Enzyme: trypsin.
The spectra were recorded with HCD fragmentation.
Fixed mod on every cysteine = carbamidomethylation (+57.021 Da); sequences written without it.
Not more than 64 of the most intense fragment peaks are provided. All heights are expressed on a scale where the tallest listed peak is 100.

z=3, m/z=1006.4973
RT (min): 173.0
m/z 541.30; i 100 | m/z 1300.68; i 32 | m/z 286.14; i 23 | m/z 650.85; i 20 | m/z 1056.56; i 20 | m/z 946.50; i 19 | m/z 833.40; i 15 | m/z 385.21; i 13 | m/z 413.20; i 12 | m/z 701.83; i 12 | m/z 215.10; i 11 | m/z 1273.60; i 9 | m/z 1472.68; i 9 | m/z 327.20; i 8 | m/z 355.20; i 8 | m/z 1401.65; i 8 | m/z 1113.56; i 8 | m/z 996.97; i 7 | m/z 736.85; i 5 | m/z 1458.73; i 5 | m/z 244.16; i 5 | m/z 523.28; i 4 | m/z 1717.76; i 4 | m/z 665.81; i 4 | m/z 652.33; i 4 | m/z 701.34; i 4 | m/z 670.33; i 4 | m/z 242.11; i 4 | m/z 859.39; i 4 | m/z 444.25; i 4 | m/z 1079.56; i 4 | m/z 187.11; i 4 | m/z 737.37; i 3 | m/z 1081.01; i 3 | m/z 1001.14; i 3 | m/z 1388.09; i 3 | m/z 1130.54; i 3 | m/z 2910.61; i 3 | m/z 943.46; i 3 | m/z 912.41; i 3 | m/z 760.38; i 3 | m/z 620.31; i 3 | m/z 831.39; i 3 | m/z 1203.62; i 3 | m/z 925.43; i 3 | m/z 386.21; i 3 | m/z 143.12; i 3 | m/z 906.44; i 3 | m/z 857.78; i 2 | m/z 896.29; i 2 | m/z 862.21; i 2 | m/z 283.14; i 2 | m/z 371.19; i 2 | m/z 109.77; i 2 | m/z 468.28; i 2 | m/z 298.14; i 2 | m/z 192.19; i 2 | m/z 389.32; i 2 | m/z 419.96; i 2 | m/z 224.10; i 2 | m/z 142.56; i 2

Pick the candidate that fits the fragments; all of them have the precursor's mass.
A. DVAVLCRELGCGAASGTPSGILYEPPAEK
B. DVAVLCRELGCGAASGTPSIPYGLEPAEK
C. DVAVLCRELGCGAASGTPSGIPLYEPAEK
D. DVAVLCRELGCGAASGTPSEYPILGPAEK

A = DVAVLCRELGCGAASGTPSGILYEPPAEK. A count of matched b and y ions gives 22 for A, 19 for B, 19 for C and 18 for D.

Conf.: secure, 99%
Fragment annotation:
| m/z | ion |
|---|---|
| 444.25 | y4 |
| 541.30 | y5 |
| 670.33 | y6 |
| 833.40 | y7 |
| 946.50 | y8 |
| 1203.62 | y11 |
| 1300.68 | y12 |
| 650.85 | y12++ |
| 1458.73 | y14 |
| 215.10 | b2 |
| 286.14 | b3 |
| 385.21 | b4 |
| 943.46 | b8 |
| 1056.56 | b9 |
| 1113.56 | b10 |
| 1273.60 | b11 |
| 665.81 | b12++ |
| 1401.65 | b13 |
| 701.34 | b13++ |
| 1472.68 | b14 |
| 736.85 | b14++ |
| 859.39 | b17++ |
| 523.28 | y5-H2O |
| 652.33 | y6-H2O |
| 187.11 | a2 |
| 224.10 | int PSG-H2O |
| 242.11 | int PSG |
| 298.14 | int PAE |
| 355.20 | int PSGI |
| 468.28 | int PSGIL |